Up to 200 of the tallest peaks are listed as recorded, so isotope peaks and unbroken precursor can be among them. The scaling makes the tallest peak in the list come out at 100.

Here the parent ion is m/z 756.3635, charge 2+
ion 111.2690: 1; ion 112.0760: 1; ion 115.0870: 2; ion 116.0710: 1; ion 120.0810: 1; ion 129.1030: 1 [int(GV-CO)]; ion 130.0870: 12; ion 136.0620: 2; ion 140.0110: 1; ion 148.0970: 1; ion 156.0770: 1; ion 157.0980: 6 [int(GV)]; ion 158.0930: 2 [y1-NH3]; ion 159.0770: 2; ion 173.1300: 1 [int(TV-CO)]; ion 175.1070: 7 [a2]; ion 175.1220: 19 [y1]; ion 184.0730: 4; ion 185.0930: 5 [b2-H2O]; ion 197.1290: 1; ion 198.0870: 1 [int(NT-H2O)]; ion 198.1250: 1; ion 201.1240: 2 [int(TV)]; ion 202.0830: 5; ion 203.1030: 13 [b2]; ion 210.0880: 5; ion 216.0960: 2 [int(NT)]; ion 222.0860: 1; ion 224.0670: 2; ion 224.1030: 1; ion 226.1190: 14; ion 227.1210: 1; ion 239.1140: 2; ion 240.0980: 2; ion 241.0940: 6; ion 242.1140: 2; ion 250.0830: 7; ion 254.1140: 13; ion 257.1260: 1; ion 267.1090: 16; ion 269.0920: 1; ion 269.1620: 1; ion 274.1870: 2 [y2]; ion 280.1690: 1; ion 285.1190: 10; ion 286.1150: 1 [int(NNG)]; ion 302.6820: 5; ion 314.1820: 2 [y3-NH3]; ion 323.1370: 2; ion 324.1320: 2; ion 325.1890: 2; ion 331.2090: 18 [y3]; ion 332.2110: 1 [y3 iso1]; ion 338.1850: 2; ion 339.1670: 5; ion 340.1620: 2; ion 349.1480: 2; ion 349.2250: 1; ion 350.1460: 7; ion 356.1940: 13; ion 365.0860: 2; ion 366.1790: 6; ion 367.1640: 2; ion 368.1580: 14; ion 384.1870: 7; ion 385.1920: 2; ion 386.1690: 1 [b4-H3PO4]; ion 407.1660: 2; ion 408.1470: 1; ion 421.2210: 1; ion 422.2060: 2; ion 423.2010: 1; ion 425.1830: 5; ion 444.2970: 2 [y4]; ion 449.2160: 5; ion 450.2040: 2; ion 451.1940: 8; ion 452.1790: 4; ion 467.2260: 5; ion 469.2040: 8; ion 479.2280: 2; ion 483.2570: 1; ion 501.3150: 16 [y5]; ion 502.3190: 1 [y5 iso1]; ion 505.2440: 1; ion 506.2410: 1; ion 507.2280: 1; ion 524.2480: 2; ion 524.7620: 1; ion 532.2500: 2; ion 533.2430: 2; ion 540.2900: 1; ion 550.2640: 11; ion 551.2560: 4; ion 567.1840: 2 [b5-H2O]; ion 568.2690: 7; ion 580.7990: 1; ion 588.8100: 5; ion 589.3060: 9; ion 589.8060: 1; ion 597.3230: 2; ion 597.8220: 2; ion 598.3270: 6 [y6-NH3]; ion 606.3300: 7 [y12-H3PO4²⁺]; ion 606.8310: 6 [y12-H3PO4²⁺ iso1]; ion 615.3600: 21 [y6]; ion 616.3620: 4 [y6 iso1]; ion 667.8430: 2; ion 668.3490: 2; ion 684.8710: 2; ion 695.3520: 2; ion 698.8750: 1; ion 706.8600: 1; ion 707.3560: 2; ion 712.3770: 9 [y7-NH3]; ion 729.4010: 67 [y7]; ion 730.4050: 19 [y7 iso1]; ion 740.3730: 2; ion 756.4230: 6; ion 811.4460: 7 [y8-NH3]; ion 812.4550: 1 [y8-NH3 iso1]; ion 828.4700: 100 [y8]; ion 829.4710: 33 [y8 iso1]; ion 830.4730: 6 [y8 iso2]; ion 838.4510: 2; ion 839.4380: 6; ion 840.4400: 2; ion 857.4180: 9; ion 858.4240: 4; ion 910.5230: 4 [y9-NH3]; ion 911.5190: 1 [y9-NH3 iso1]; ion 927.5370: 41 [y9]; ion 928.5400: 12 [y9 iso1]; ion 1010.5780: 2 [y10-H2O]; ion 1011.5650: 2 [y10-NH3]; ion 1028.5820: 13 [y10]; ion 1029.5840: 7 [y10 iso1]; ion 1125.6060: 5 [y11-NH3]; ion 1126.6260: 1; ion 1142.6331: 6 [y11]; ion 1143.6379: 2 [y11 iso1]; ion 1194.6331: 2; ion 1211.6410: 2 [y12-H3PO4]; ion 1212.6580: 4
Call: TTS(ph)NTVVNNGLGVR, high
Modified residues: phosphorylation on S3; Calculated mass: 1510.7141 Da; Matched intensity: 58%; Stretches of unproven order: none

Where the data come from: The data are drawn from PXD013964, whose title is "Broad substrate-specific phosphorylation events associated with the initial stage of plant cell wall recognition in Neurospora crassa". The sample originates from Neurospora crassa. Recorded for this sample: strain: FGSC 2489; genotype: wild type; medium: Vogel's salts, pre-grown on 2% sucrose; treatment: D-glucose; dose: 2 mM; time: 2 minute; extract: IMAC phosphopeptide enrichment. The protein sample was treated with trypsin for digestion. What were the spectra measured on? Q Exactive.